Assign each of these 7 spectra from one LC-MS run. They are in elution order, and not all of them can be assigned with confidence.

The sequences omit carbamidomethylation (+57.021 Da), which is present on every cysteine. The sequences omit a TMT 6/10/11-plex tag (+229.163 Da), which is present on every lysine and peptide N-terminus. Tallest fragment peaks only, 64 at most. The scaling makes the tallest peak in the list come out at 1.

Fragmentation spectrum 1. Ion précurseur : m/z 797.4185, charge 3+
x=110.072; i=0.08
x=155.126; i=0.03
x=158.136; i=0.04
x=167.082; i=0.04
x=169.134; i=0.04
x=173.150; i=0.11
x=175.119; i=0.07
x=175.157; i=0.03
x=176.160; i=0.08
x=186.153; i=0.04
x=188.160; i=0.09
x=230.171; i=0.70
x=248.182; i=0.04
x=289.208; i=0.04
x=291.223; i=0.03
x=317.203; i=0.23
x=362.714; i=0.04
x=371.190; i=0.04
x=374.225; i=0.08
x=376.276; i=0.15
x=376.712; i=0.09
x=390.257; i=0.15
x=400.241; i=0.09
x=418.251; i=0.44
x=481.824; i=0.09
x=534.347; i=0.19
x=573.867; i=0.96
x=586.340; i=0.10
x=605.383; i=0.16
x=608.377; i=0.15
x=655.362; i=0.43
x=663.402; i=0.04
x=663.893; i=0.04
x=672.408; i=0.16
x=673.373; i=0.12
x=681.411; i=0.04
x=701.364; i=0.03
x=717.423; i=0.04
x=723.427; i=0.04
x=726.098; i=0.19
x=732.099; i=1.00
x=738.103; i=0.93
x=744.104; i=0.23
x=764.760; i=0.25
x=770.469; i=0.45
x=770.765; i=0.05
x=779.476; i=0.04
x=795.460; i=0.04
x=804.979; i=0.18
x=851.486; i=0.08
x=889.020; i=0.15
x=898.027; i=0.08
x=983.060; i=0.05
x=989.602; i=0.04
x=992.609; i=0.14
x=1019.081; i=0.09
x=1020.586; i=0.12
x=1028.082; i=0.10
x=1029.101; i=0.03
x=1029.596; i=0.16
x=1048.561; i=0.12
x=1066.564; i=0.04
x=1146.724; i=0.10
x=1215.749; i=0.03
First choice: STPAS(ph)PVQS(ph)PSKAGTK, 99%
Backbone bonds with an ion: 8 of 15
Species: Mus musculus
Matched peaks:
x=110.072; i=0.08; assignment=?
x=155.126; i=0.03; assignment=?
x=158.136; i=0.04; assignment=?
x=167.082; i=0.04; assignment=?
x=169.134; i=0.04; assignment=?
x=173.150; i=0.11; assignment=?
x=175.119; i=0.07; assignment=?
x=175.157; i=0.03; assignment=?
x=176.160; i=0.08; assignment=?
x=186.153; i=0.04; assignment=?
x=188.160; i=0.09; assignment=?
x=230.171; i=0.70; assignment=intact tag
x=248.182; i=0.04; assignment=?
x=289.208; i=0.04; assignment=a(1)
x=291.223; i=0.03; assignment=?
x=317.203; i=0.23; assignment=b(1)
x=362.714; i=0.04; assignment=?
x=371.190; i=0.04; assignment=?
x=374.225; i=0.08; assignment=?
x=376.276; i=0.15; assignment=y(1)
x=376.712; i=0.09; assignment=?
x=390.257; i=0.15; assignment=a(2)
x=400.241; i=0.09; assignment=b(2)-H2O
x=418.251; i=0.44; assignment=b(2)
x=481.824; i=0.09; assignment=y(5)++
x=534.347; i=0.19; assignment=y(3)
x=573.867; i=0.96; assignment=y(7)++
x=586.340; i=0.10; assignment=b(4)
x=605.383; i=0.16; assignment=y(4)
x=608.377; i=0.15; assignment=y(8)-H3PO4++
x=655.362; i=0.43; assignment=b(5)-H3PO4
x=663.402; i=0.04; assignment=?
x=663.893; i=0.04; assignment=?
x=672.408; i=0.16; assignment=y(9)-H3PO4++
x=673.373; i=0.12; assignment=?
x=681.411; i=0.04; assignment=?
x=701.364; i=0.03; assignment=?
x=717.423; i=0.04; assignment=?
x=723.427; i=0.04; assignment=?
x=726.098; i=0.19; assignment=?
x=732.099; i=1.00; assignment=?
x=738.103; i=0.93; assignment=?
x=744.104; i=0.23; assignment=?
x=764.760; i=0.25; assignment=precursor-H3PO4+++
x=770.469; i=0.45; assignment=y(11)-H3PO4++
x=770.765; i=0.05; assignment=?
x=779.476; i=0.04; assignment=?
x=795.460; i=0.04; assignment=?
x=804.979; i=0.18; assignment=?
x=851.486; i=0.08; assignment=b(7)-H3PO4
x=889.020; i=0.15; assignment=?
x=898.027; i=0.08; assignment=?
x=983.060; i=0.05; assignment=?
x=989.602; i=0.04; assignment=?
x=992.609; i=0.14; assignment=?
x=1019.081; i=0.09; assignment=?
x=1020.586; i=0.12; assignment=?
x=1028.082; i=0.10; assignment=?
x=1029.101; i=0.03; assignment=?
x=1029.596; i=0.16; assignment=?
x=1048.561; i=0.12; assignment=?
x=1066.564; i=0.04; assignment=?
x=1146.724; i=0.10; assignment=y(7)
x=1215.749; i=0.03; assignment=y(8)-H3PO4

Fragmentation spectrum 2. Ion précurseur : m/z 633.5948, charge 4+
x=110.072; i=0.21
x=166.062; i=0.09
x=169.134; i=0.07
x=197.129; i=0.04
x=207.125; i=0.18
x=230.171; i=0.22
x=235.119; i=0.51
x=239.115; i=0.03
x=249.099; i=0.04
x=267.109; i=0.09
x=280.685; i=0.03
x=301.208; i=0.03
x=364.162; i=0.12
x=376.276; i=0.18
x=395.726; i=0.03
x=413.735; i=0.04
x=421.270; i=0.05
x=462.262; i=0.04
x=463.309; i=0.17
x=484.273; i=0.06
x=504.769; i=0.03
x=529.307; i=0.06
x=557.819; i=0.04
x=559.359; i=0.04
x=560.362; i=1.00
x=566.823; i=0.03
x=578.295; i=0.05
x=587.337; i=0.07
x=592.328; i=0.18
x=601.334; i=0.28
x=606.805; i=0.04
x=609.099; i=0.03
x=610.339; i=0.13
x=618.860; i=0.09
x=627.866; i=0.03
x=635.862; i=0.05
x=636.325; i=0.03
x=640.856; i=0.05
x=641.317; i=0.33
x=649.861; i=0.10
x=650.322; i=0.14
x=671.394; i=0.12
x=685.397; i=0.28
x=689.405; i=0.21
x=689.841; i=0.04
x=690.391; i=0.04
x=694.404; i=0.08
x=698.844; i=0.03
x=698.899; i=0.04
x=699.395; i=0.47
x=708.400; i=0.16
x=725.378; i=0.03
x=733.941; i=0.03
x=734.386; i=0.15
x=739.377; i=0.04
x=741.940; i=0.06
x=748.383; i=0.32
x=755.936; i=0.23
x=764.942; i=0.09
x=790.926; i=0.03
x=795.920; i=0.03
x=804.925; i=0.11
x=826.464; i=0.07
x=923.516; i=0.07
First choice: ANS(ph)KSEGSPVLPHEPSK, 95%
Backbone bonds with an ion: 12 of 16
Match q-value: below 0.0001
Species: Mus musculus
Matched peaks:
x=110.072; i=0.21; assignment=Imm-H
x=166.062; i=0.09; assignment=?
x=169.134; i=0.07; assignment=int. PV-CO
x=197.129; i=0.04; assignment=int. PV
x=207.125; i=0.18; assignment=int. PH-CO
x=230.171; i=0.22; assignment=intact tag
x=235.119; i=0.51; assignment=int. PH
x=239.115; i=0.03; assignment=int. HE-CO
x=249.099; i=0.04; assignment=int. HE-H2O
x=267.109; i=0.09; assignment=int. HE
x=280.685; i=0.03; assignment=y(3)++
x=301.208; i=0.03; assignment=b(1)
x=364.162; i=0.12; assignment=int. PHE
x=376.276; i=0.18; assignment=y(1)
x=395.726; i=0.03; assignment=?
x=413.735; i=0.04; assignment=y(5)++
x=421.270; i=0.05; assignment=b(4)-H3PO4++
x=462.262; i=0.04; assignment=y(6)++
x=463.309; i=0.17; assignment=y(2)
x=484.273; i=0.06; assignment=b(3)-H3PO4
x=504.769; i=0.03; assignment=b(5)-H2O++
x=529.307; i=0.06; assignment=b(6)-H3PO4++
x=557.819; i=0.04; assignment=b(7)-H3PO4++
x=559.359; i=0.04; assignment=?
x=560.362; i=1.00; assignment=y(3)
x=566.823; i=0.03; assignment=?
x=578.295; i=0.05; assignment=b(6)++
x=587.337; i=0.07; assignment=?
x=592.328; i=0.18; assignment=?
x=601.334; i=0.28; assignment=b(8)-H3PO4++
x=606.805; i=0.04; assignment=b(7)++
x=609.099; i=0.03; assignment=precursor-H3PO4++++
x=610.339; i=0.13; assignment=?
x=618.860; i=0.09; assignment=?
x=627.866; i=0.03; assignment=?
x=635.862; i=0.05; assignment=?
x=636.325; i=0.03; assignment=?
x=640.856; i=0.05; assignment=?
x=641.317; i=0.33; assignment=b(8)-H2O++
x=649.861; i=0.10; assignment=b(9)-H3PO4++
x=650.322; i=0.14; assignment=b(8)++
x=671.394; i=0.12; assignment=y(4)-H2O
x=685.397; i=0.28; assignment=?
x=689.405; i=0.21; assignment=y(4)
x=689.841; i=0.04; assignment=b(9)-H2O++
x=690.391; i=0.04; assignment=?
x=694.404; i=0.08; assignment=?
x=698.844; i=0.03; assignment=b(9)++
x=698.899; i=0.04; assignment=?
x=699.395; i=0.47; assignment=b(10)-H3PO4++
x=708.400; i=0.16; assignment=?
x=725.378; i=0.03; assignment=?
x=733.941; i=0.03; assignment=?
x=734.386; i=0.15; assignment=?
x=739.377; i=0.04; assignment=b(10)-H2O++
x=741.940; i=0.06; assignment=?
x=748.383; i=0.32; assignment=b(10)++
x=755.936; i=0.23; assignment=b(11)-H3PO4++
x=764.942; i=0.09; assignment=?
x=790.926; i=0.03; assignment=?
x=795.920; i=0.03; assignment=b(11)-H2O++
x=804.925; i=0.11; assignment=b(11)++
x=826.464; i=0.07; assignment=y(5)
x=923.516; i=0.07; assignment=y(6)

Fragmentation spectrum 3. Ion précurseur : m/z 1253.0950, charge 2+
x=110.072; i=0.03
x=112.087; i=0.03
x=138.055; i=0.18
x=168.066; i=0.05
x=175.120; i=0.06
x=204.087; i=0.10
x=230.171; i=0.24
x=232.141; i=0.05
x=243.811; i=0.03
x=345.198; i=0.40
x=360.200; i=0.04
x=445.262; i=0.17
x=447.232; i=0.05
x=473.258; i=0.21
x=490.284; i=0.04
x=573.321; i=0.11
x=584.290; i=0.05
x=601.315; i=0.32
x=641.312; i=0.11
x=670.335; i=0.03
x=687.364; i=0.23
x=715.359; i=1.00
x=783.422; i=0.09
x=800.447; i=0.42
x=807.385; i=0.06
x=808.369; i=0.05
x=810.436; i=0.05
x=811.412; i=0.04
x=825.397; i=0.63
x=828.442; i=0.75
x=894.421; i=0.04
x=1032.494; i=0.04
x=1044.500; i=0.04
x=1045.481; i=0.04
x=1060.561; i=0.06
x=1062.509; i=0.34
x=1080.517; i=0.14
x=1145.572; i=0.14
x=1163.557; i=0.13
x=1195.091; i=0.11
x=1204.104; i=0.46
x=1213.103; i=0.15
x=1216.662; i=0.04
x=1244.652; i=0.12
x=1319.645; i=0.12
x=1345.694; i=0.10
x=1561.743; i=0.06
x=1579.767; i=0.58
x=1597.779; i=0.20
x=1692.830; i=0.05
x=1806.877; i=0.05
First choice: DQQNLPYGVTPAS(ph)PSGHSQGR, 99%
Backbone bonds with an ion: 15 of 20
Species: Mus musculus
Matched peaks:
x=110.072; i=0.03; assignment=Imm-H
x=112.087; i=0.03; assignment=Imm-R-NH3
x=138.055; i=0.18; assignment=?
x=168.066; i=0.05; assignment=?
x=175.120; i=0.06; assignment=y(1)
x=204.087; i=0.10; assignment=?
x=230.171; i=0.24; assignment=intact tag
x=232.141; i=0.05; assignment=y(2)
x=243.811; i=0.03; assignment=?
x=345.198; i=0.40; assignment=b(1)
x=360.200; i=0.04; assignment=y(3)
x=445.262; i=0.17; assignment=a(2)
x=447.232; i=0.05; assignment=y(4)
x=473.258; i=0.21; assignment=b(2)
x=490.284; i=0.04; assignment=?
x=573.321; i=0.11; assignment=a(3)
x=584.290; i=0.05; assignment=y(5)
x=601.315; i=0.32; assignment=b(3)
x=641.312; i=0.11; assignment=y(6)
x=670.335; i=0.03; assignment=?
x=687.364; i=0.23; assignment=a(4)
x=715.359; i=1.00; assignment=b(4)
x=783.422; i=0.09; assignment=?
x=800.447; i=0.42; assignment=a(5)
x=807.385; i=0.06; assignment=y(8)-H2O
x=808.369; i=0.05; assignment=y(8)-NH3
x=810.436; i=0.05; assignment=b(5)-H2O
x=811.412; i=0.04; assignment=b(5)-NH3
x=825.397; i=0.63; assignment=y(8)
x=828.442; i=0.75; assignment=b(5)
x=894.421; i=0.04; assignment=y(9)-H3PO4
x=1032.494; i=0.04; assignment=?
x=1044.500; i=0.04; assignment=?
x=1045.481; i=0.04; assignment=?
x=1060.561; i=0.06; assignment=?
x=1062.509; i=0.34; assignment=y(11)-H3PO4
x=1080.517; i=0.14; assignment=?
x=1145.572; i=0.14; assignment=b(8)
x=1163.557; i=0.13; assignment=y(12)-H3PO4
x=1195.091; i=0.11; assignment=?
x=1204.104; i=0.46; assignment=precursor-H3PO4++
x=1213.103; i=0.15; assignment=?
x=1216.662; i=0.04; assignment=a(9)
x=1244.652; i=0.12; assignment=b(9)
x=1319.645; i=0.12; assignment=y(14)-H3PO4
x=1345.694; i=0.10; assignment=b(10)
x=1561.743; i=0.06; assignment=?
x=1579.767; i=0.58; assignment=y(16)-H3PO4
x=1597.779; i=0.20; assignment=?
x=1692.830; i=0.05; assignment=?
x=1806.877; i=0.05; assignment=y(18)-H3PO4

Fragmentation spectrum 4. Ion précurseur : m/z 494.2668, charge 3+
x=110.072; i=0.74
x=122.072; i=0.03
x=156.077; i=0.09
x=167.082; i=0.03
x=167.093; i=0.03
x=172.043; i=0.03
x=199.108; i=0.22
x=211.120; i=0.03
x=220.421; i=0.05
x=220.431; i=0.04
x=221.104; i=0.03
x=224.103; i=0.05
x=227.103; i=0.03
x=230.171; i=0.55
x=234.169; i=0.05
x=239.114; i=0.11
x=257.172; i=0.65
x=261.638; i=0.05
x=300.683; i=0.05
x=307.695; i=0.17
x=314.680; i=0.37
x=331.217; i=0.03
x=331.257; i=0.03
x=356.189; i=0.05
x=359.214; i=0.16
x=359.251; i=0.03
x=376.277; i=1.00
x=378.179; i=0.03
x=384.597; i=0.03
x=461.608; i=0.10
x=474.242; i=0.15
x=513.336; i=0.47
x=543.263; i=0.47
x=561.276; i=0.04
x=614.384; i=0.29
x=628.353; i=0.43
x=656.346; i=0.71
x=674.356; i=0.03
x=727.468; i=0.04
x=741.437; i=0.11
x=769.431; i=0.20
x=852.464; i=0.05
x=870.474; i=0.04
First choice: EDS(ph)LLTHK, 99%
Backbone bonds with an ion: 6 of 7
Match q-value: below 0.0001
Species: Mus musculus
Matched peaks:
x=110.072; i=0.74; assignment=Imm-H
x=122.072; i=0.03; assignment=?
x=156.077; i=0.09; assignment=?
x=167.082; i=0.03; assignment=?
x=167.093; i=0.03; assignment=?
x=172.043; i=0.03; assignment=?
x=199.108; i=0.22; assignment=?
x=211.120; i=0.03; assignment=int. TH-CO
x=220.421; i=0.05; assignment=?
x=220.431; i=0.04; assignment=?
x=221.104; i=0.03; assignment=int. TH-H2O
x=224.103; i=0.05; assignment=?
x=227.103; i=0.03; assignment=?
x=230.171; i=0.55; assignment=intact tag
x=234.169; i=0.05; assignment=?
x=239.114; i=0.11; assignment=int. TH
x=257.172; i=0.65; assignment=y(2)++
x=261.638; i=0.05; assignment=?
x=300.683; i=0.05; assignment=?
x=307.695; i=0.17; assignment=y(3)++
x=314.680; i=0.37; assignment=?
x=331.217; i=0.03; assignment=a(1)
x=331.257; i=0.03; assignment=?
x=356.189; i=0.05; assignment=?
x=359.214; i=0.16; assignment=b(1)
x=359.251; i=0.03; assignment=y(1)-NH3
x=376.277; i=1.00; assignment=y(1)
x=378.179; i=0.03; assignment=?
x=384.597; i=0.03; assignment=?
x=461.608; i=0.10; assignment=precursor-H3PO4+++
x=474.242; i=0.15; assignment=b(2)
x=513.336; i=0.47; assignment=y(2)
x=543.263; i=0.47; assignment=b(3)-H3PO4
x=561.276; i=0.04; assignment=?
x=614.384; i=0.29; assignment=y(3)
x=628.353; i=0.43; assignment=?
x=656.346; i=0.71; assignment=b(4)-H3PO4
x=674.356; i=0.03; assignment=?
x=727.468; i=0.04; assignment=y(4)
x=741.437; i=0.11; assignment=?
x=769.431; i=0.20; assignment=b(5)-H3PO4
x=852.464; i=0.05; assignment=?
x=870.474; i=0.04; assignment=b(6)-H3PO4

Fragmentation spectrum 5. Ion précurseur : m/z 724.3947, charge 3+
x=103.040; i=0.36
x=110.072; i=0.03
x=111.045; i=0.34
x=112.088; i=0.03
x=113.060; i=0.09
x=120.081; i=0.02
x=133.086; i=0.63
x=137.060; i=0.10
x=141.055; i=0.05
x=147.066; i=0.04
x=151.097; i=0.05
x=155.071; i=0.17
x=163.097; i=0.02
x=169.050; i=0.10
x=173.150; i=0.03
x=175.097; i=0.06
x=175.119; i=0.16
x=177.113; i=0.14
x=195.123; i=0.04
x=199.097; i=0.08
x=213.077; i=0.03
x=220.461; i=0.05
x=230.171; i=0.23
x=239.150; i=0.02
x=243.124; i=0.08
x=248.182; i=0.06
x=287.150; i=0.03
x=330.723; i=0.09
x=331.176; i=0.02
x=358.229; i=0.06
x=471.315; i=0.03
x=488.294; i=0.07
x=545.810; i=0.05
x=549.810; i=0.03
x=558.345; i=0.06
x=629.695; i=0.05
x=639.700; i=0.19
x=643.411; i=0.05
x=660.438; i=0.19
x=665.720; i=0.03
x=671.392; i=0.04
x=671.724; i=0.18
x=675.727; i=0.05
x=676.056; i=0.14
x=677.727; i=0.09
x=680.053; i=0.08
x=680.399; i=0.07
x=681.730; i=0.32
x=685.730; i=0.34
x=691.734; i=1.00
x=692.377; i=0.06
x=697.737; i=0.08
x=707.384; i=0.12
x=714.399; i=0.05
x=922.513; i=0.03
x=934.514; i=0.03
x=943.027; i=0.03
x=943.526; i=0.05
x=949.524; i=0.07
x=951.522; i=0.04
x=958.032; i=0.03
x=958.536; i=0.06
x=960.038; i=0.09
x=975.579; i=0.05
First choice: GALSSS(ph)LRDLSDAGKR, 55%; alternatively GALSS(ph)SLRDLSDAGKR, 35%
The site of the modification is ambiguous.
Species: Mus musculus
Matched peaks, taking the likeliest candidate:
x=103.040; i=0.36; assignment=?
x=110.072; i=0.03; assignment=?
x=111.045; i=0.34; assignment=?
x=112.088; i=0.03; assignment=Imm-R-NH3
x=113.060; i=0.09; assignment=?
x=120.081; i=0.02; assignment=?
x=133.086; i=0.63; assignment=?
x=137.060; i=0.10; assignment=?
x=141.055; i=0.05; assignment=?
x=147.066; i=0.04; assignment=?
x=151.097; i=0.05; assignment=?
x=155.071; i=0.17; assignment=?
x=163.097; i=0.02; assignment=?
x=169.050; i=0.10; assignment=?
x=173.150; i=0.03; assignment=?
x=175.097; i=0.06; assignment=?
x=175.119; i=0.16; assignment=y(1)
x=177.113; i=0.14; assignment=?
x=195.123; i=0.04; assignment=?
x=199.097; i=0.08; assignment=?
x=213.077; i=0.03; assignment=?
x=220.461; i=0.05; assignment=?
x=230.171; i=0.23; assignment=intact tag
x=239.150; i=0.02; assignment=?
x=243.124; i=0.08; assignment=?
x=248.182; i=0.06; assignment=?
x=287.150; i=0.03; assignment=?
x=330.723; i=0.09; assignment=y(4)++
x=331.176; i=0.02; assignment=?
x=358.229; i=0.06; assignment=b(2)
x=471.315; i=0.03; assignment=b(3)
x=488.294; i=0.07; assignment=y(7)++
x=545.810; i=0.05; assignment=y(8)++
x=549.810; i=0.03; assignment=b(9)-H3PO4++
x=558.345; i=0.06; assignment=b(4)
x=629.695; i=0.05; assignment=?
x=639.700; i=0.19; assignment=?
x=643.411; i=0.05; assignment=y(4)-NH3
x=660.438; i=0.19; assignment=y(4)
x=665.720; i=0.03; assignment=?
x=671.392; i=0.04; assignment=y(10)-H2O++
x=671.724; i=0.18; assignment=?
x=675.727; i=0.05; assignment=?
x=676.056; i=0.14; assignment=?
x=677.727; i=0.09; assignment=?
x=680.053; i=0.08; assignment=?
x=680.399; i=0.07; assignment=y(10)++
x=681.730; i=0.32; assignment=?
x=685.730; i=0.34; assignment=?
x=691.734; i=1.00; assignment=precursor-H3PO4+++
x=692.377; i=0.06; assignment=?
x=697.737; i=0.08; assignment=?
x=707.384; i=0.12; assignment=b(12)-H3PO4++
x=714.399; i=0.05; assignment=b(6)-H3PO4
x=922.513; i=0.03; assignment=?
x=934.514; i=0.03; assignment=?
x=943.027; i=0.03; assignment=?
x=943.526; i=0.05; assignment=?
x=949.524; i=0.07; assignment=?
x=951.522; i=0.04; assignment=?
x=958.032; i=0.03; assignment=?
x=958.536; i=0.06; assignment=?
x=960.038; i=0.09; assignment=?
x=975.579; i=0.05; assignment=y(7)

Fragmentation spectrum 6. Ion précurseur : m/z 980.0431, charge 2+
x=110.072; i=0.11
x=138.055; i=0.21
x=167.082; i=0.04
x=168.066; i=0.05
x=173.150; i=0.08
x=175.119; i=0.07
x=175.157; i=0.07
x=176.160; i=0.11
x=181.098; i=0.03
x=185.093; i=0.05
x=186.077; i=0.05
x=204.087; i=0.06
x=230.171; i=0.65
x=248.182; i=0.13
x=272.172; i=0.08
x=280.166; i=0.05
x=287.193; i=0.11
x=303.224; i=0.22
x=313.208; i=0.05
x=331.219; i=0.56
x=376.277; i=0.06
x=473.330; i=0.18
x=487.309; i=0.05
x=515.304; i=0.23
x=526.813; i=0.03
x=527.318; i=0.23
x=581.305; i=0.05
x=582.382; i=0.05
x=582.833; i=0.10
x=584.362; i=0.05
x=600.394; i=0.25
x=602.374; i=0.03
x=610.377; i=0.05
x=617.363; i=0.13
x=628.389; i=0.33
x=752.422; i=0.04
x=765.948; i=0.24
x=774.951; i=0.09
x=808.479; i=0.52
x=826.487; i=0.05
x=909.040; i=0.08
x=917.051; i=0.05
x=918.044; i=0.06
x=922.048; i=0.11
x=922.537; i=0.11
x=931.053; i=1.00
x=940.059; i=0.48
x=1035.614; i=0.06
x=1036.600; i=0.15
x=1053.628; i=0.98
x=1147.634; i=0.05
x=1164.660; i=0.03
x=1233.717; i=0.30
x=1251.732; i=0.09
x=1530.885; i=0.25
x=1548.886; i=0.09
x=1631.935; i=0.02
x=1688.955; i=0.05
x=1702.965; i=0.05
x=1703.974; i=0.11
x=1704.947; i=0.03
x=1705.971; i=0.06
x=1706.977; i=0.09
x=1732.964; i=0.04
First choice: TPSLPT(ph)PPTREPK, 99%
Backbone bonds with an ion: 7 of 12
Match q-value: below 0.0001
Species: Mus musculus
Matched peaks:
x=110.072; i=0.11; assignment=?
x=138.055; i=0.21; assignment=?
x=167.082; i=0.04; assignment=int. PS-H2O
x=168.066; i=0.05; assignment=?
x=173.150; i=0.08; assignment=?
x=175.119; i=0.07; assignment=?
x=175.157; i=0.07; assignment=?
x=176.160; i=0.11; assignment=?
x=181.098; i=0.03; assignment=?
x=185.093; i=0.05; assignment=int. PS
x=186.077; i=0.05; assignment=?
x=204.087; i=0.06; assignment=?
x=230.171; i=0.65; assignment=intact tag
x=248.182; i=0.13; assignment=?
x=272.172; i=0.08; assignment=?
x=280.166; i=0.05; assignment=?
x=287.193; i=0.11; assignment=?
x=303.224; i=0.22; assignment=a(1)
x=313.208; i=0.05; assignment=?
x=331.219; i=0.56; assignment=b(1)
x=376.277; i=0.06; assignment=y(1)
x=473.330; i=0.18; assignment=y(2)
x=487.309; i=0.05; assignment=a(3)
x=515.304; i=0.23; assignment=b(3)
x=526.813; i=0.03; assignment=?
x=527.318; i=0.23; assignment=y(7)++
x=581.305; i=0.05; assignment=int. PPTRE
x=582.382; i=0.05; assignment=?
x=582.833; i=0.10; assignment=?
x=584.362; i=0.05; assignment=y(3)-H2O
x=600.394; i=0.25; assignment=a(4)
x=602.374; i=0.03; assignment=y(3)
x=610.377; i=0.05; assignment=b(4)-H2O
x=617.363; i=0.13; assignment=y(9)-H3PO4++
x=628.389; i=0.33; assignment=b(4)
x=752.422; i=0.04; assignment=?
x=765.948; i=0.24; assignment=y(12)-H3PO4++
x=774.951; i=0.09; assignment=?
x=808.479; i=0.52; assignment=b(6)-H3PO4
x=826.487; i=0.05; assignment=?
x=909.040; i=0.08; assignment=?
x=917.051; i=0.05; assignment=?
x=918.044; i=0.06; assignment=?
x=922.048; i=0.11; assignment=?
x=922.537; i=0.11; assignment=?
x=931.053; i=1.00; assignment=precursor-H3PO4++
x=940.059; i=0.48; assignment=?
x=1035.614; i=0.06; assignment=y(7)-H2O
x=1036.600; i=0.15; assignment=y(7)-NH3
x=1053.628; i=0.98; assignment=y(7)
x=1147.634; i=0.05; assignment=?
x=1164.660; i=0.03; assignment=?
x=1233.717; i=0.30; assignment=y(9)-H3PO4
x=1251.732; i=0.09; assignment=?
x=1530.885; i=0.25; assignment=y(12)-H3PO4
x=1548.886; i=0.09; assignment=?
x=1631.935; i=0.02; assignment=?
x=1688.955; i=0.05; assignment=?
x=1702.965; i=0.05; assignment=?
x=1703.974; i=0.11; assignment=?
x=1704.947; i=0.03; assignment=?
x=1705.971; i=0.06; assignment=?
x=1706.977; i=0.09; assignment=?
x=1732.964; i=0.04; assignment=?

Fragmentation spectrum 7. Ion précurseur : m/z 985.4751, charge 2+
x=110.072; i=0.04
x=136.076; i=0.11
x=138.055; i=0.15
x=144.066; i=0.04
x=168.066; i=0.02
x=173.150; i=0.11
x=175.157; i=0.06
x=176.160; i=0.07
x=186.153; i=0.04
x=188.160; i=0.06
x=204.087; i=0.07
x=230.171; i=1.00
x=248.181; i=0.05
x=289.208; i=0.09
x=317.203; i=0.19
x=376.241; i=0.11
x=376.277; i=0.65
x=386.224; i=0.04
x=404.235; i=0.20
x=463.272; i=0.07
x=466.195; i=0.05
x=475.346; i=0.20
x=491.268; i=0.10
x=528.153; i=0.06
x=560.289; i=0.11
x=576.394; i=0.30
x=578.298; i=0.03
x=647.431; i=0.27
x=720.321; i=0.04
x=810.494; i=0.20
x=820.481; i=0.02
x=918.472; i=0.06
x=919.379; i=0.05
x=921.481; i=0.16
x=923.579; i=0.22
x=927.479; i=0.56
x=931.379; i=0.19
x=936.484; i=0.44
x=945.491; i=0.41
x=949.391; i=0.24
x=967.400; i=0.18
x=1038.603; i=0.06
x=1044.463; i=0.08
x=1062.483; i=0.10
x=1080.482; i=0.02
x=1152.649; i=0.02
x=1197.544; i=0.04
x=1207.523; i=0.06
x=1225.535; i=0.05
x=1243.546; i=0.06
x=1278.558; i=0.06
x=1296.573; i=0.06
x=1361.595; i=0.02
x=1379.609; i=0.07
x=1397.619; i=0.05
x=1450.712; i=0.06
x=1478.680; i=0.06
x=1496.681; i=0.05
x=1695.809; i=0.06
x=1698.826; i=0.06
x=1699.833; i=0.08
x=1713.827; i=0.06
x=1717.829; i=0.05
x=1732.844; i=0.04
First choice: SSSS(ph)CNDLYATVK, 95%
Backbone bonds with an ion: 11 of 12
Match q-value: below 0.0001
Species: Mus musculus
Matched peaks:
x=110.072; i=0.04; assignment=?
x=136.076; i=0.11; assignment=Imm-Y
x=138.055; i=0.15; assignment=?
x=144.066; i=0.04; assignment=?
x=168.066; i=0.02; assignment=?
x=173.150; i=0.11; assignment=?
x=175.157; i=0.06; assignment=?
x=176.160; i=0.07; assignment=?
x=186.153; i=0.04; assignment=?
x=188.160; i=0.06; assignment=?
x=204.087; i=0.07; assignment=?
x=230.171; i=1.00; assignment=intact tag
x=248.181; i=0.05; assignment=?
x=289.208; i=0.09; assignment=a(1)
x=317.203; i=0.19; assignment=b(1)
x=376.241; i=0.11; assignment=a(2)
x=376.277; i=0.65; assignment=y(1)
x=386.224; i=0.04; assignment=b(2)-H2O
x=404.235; i=0.20; assignment=b(2)
x=463.272; i=0.07; assignment=a(3)
x=466.195; i=0.05; assignment=?
x=475.346; i=0.20; assignment=y(2)
x=491.268; i=0.10; assignment=b(3)
x=528.153; i=0.06; assignment=?
x=560.289; i=0.11; assignment=b(4)-H3PO4
x=576.394; i=0.30; assignment=y(3)
x=578.298; i=0.03; assignment=?
x=647.431; i=0.27; assignment=y(4)
x=720.321; i=0.04; assignment=b(5)-H3PO4
x=810.494; i=0.20; assignment=y(5)
x=820.481; i=0.02; assignment=?
x=918.472; i=0.06; assignment=?
x=919.379; i=0.05; assignment=?
x=921.481; i=0.16; assignment=?
x=923.579; i=0.22; assignment=y(6)
x=927.479; i=0.56; assignment=?
x=931.379; i=0.19; assignment=?
x=936.484; i=0.44; assignment=precursor-H3PO4++
x=945.491; i=0.41; assignment=?
x=949.391; i=0.24; assignment=b(7)-H3PO4
x=967.400; i=0.18; assignment=?
x=1038.603; i=0.06; assignment=y(7)
x=1044.463; i=0.08; assignment=?
x=1062.483; i=0.10; assignment=b(8)-H3PO4
x=1080.482; i=0.02; assignment=?
x=1152.649; i=0.02; assignment=y(8)
x=1197.544; i=0.04; assignment=?
x=1207.523; i=0.06; assignment=?
x=1225.535; i=0.05; assignment=b(9)-H3PO4
x=1243.546; i=0.06; assignment=?
x=1278.558; i=0.06; assignment=?
x=1296.573; i=0.06; assignment=b(10)-H3PO4
x=1361.595; i=0.02; assignment=?
x=1379.609; i=0.07; assignment=?
x=1397.619; i=0.05; assignment=b(11)-H3PO4
x=1450.712; i=0.06; assignment=?
x=1478.680; i=0.06; assignment=?
x=1496.681; i=0.05; assignment=b(12)-H3PO4
x=1695.809; i=0.06; assignment=?
x=1698.826; i=0.06; assignment=?
x=1699.833; i=0.08; assignment=?
x=1713.827; i=0.06; assignment=?
x=1717.829; i=0.05; assignment=?
x=1732.844; i=0.04; assignment=?

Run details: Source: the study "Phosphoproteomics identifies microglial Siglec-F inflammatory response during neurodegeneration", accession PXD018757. The analysed material came from Mus musculus. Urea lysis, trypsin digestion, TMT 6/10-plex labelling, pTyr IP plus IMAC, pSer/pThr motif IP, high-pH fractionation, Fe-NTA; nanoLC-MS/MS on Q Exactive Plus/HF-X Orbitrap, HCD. Sample conditions: method: TMT labelled, phosphopeptide enrichment, LC-MS/MS. The protein sample was treated with trypsin for digestion. Dissociation method: HCD.